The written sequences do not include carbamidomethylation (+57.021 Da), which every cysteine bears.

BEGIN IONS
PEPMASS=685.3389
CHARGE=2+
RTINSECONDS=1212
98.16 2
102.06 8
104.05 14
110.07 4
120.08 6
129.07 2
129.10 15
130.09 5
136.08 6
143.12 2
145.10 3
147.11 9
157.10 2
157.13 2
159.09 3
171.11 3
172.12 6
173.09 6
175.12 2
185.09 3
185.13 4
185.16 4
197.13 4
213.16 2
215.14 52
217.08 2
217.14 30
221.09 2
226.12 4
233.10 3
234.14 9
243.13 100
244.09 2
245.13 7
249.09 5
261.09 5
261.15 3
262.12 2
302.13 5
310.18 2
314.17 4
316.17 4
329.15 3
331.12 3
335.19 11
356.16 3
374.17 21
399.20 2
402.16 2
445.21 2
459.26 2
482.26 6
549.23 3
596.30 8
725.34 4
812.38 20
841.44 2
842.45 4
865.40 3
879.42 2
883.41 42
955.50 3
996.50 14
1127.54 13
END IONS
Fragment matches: 102.06 immonium E; 104.05 immonium M; 120.08 immonium F; 129.10 y1-H2O+; 130.09 y1-NH3+; 147.11 y1+; 157.13 IA-CO internal; 185.13 IA internal; 215.14 a2+; 217.08 SE internal; 217.14 MI-CO internal; 233.10 EM-CO internal; 234.14 y2+; 243.13 b2+; 244.09 EN internal; 245.13 MI internal; 261.09 EM internal; 262.12 NF internal; 316.17 MIA internal; 331.12 SEN internal; 335.19 y3+; 356.16 b3-H2O+; 374.17 b3+; 402.16 ASEN internal; 445.21 EMIA internal; 482.26 y4+; 596.30 y5+; 725.34 y6+; 812.38 y7+; 865.40 y8-H2O+; 883.41 y8+; 996.50 y9+; 1127.54 y10+
Candidates:
1) LEMIASENFTSK (99%)
Error: +2.7 ppm | Explained intensity: 81% | Bonds covered: 10 of 11 | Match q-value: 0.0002 | Taxon: Tepidanaerobacter acetatoxydans

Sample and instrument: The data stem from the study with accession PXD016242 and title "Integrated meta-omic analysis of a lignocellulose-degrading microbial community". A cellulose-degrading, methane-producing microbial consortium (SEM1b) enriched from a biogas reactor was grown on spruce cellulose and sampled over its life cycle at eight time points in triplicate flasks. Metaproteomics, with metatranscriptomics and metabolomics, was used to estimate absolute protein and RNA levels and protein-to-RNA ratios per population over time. The sample: organism: SEM1b microbial consortium (Ruminiclostridium thermocellum, Coprothermobacter proteolyticus, Methanothermobacter thermautotrophicus and others); material: cells from culture; medium: spruce cellulose medium; time: 18 h. Digestion: trypsin. Instrument used: Q Exactive. Fragmentation used: HCD.